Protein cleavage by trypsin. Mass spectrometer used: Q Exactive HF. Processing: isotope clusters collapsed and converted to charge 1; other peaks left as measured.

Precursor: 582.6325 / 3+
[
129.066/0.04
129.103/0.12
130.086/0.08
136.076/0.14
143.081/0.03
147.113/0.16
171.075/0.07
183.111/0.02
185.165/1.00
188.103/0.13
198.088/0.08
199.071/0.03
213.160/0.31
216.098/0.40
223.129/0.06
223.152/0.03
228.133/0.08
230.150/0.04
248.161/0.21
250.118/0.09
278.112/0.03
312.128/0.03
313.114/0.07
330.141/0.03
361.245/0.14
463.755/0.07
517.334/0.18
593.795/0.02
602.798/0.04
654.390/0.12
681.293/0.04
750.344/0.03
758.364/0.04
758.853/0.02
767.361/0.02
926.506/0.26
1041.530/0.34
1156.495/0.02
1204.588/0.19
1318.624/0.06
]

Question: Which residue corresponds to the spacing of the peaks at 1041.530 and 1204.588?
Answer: For a gap of 163.058, the match is tyrosine (Y), with residue mass 163.063.

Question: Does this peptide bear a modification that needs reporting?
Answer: No, nothing to report.

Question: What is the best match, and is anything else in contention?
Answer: VLNTNYDGSQHGVLTK
Estimated probability: 0.99
Other possibilities: nothing close

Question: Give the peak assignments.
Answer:
y1: 147.113
y2: 248.161
y3: 361.245
y5: 517.334
y6: 654.390
y9: 926.506
y9^2: 463.755
y10: 1041.530
y11: 1204.588
y11^2: 602.798
y12: 1318.624
y14^2: 767.361
b2: 213.160
y1-H2O: 129.103
y1-NH3: 130.086
y2-H2O: 230.150
y11-H2O^2: 593.795
y14-H2O^2: 758.364
y14-NH3^2: 758.853
a2: 185.165
internal-NT-CO: 188.103
internal-NT-H2O: 198.088
internal-NT: 216.098
internal-LN: 228.133
internal-NY-CO: 250.118
internal-NY: 278.112
internal-NTN-H2O: 312.128
internal-NTN: 330.141
imm. Y: 136.076

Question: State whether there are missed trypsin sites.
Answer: There are none.

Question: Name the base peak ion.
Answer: m/z 185.165 is assigned as a2, that is, the first 2 residues (VL), charge 1+, minus CO.

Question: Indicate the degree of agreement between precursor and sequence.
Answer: From the calculated m/z, 582.6321, an error of +0.7 ppm follows.